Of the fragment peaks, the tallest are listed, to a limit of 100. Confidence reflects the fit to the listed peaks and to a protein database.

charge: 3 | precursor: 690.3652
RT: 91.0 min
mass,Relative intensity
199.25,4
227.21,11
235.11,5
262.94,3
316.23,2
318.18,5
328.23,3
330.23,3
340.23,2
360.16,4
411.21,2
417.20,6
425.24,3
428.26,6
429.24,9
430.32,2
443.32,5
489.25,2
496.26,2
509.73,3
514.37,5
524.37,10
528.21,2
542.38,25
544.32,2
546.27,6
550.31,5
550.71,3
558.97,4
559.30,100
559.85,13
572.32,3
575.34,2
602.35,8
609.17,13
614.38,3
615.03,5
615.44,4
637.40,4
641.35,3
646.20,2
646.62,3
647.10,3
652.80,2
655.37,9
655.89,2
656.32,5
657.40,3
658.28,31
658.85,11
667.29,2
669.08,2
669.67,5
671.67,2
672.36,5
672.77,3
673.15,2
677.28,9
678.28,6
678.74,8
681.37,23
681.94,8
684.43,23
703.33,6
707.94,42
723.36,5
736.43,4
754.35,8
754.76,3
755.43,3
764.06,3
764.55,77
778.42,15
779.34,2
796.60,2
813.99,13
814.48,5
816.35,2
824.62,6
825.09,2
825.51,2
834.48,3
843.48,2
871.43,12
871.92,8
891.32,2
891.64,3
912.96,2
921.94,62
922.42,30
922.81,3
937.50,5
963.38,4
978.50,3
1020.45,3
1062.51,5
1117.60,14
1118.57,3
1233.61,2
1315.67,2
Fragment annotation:
m/z 1315.67: y11
m/z 658.28: y11^2
m/z 707.94: y12^2
m/z 764.55: y13^2
m/z 813.99: y14^2
m/z 871.43: y15^2
m/z 921.94: y16^2
m/z 978.50: y17^2
m/z 227.21: b2
m/z 328.23: b3
m/z 443.32: b4
m/z 542.38: b5
m/z 655.37: b6
m/z 754.35: b7
m/z 425.24: b4-H2O
m/z 524.37: b5-H2O
m/z 736.43: b7-H2O
m/z 199.25: a2
m/z 684.43: parent-H2O^3
Match: ILTDVIVPAETHTFEVER - 0.99
Mass error: -5.0 ppm | Bonds covered: 7 of 17 | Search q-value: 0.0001 | From protein: PDZ domain-containing protein (AB1Y20_016815, A0AB34ICC3) | Protein's organism: Prymnesium parvum | Measured neutral mass: 2068.074 Da | Order taken from the database: P8-R18

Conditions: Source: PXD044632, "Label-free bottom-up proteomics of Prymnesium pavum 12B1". Sample origin: Prymnesium parvum. Sample details: strain: 12B1; material: lyophilized cell pellet; extract: tryptic peptides (urea/SDS lysate). Digestion was done with trypsin. These are CID spectra acquired on Orbitrap Fusion. Fragment masses are of low resolution, good to about 0.5 m/z.